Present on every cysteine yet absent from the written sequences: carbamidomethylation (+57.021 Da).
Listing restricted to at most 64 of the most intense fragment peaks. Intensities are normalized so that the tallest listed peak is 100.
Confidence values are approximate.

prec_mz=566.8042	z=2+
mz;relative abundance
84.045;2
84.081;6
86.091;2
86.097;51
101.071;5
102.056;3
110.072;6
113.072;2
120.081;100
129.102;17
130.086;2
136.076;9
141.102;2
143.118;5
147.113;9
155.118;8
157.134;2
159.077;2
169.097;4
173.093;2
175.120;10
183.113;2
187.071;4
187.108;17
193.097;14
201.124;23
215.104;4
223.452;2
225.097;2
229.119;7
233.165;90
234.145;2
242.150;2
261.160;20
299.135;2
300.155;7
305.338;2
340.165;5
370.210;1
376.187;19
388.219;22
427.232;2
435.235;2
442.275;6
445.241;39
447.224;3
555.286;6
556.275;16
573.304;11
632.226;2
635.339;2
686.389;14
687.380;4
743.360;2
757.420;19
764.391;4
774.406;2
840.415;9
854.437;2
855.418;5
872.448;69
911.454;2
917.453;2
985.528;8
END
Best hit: FLDALQGPGSK
Assignment confidence: 0.99
Competing matches: none
Chemical formula: C51H81N13O16
Calculated mass: 1131.5924 Da
Share of listed intensity explained: 82%
Marked peaks:
147.113,y1
234.145,y2
388.219,y4
445.241,y5
573.304,y6
686.389,y7
757.420,y8
872.448,y9
985.528,y10
261.160,b2
376.187,b3
447.224,b4
129.102,y1-H2O
130.086,y1-NH3
370.210,y4-H2O
427.232,y5-H2O
555.286,y6-H2O
556.275,y6-NH3
854.437,y9-H2O
855.418,y9-NH3
233.165,a2
159.077,internal DA-CO
187.071,internal DA
201.124,internal LD-CO
229.119,internal LD
242.150,internal LQ
299.135,internal GPGS
300.155,internal LDA
340.165,internal QGPG
84.045,imm. Q-NH3
84.081,imm. K-NH3
86.097,imm. L/I
101.071,imm. Q
120.081,imm. F

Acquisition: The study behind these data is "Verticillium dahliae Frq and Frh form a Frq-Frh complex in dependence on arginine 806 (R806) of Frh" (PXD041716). Sample from Verticillium dahliae JR2. Recorded for this sample: strain: JR2; material: mycelium; medium: simulated xylem medium; time: 2 days; extract: GFP pull-down eluate. Proteolytic enzyme: trypsin. The instrument used was Q Exactive HF. The software merged each recognised isotope cluster into one peak at charge 1.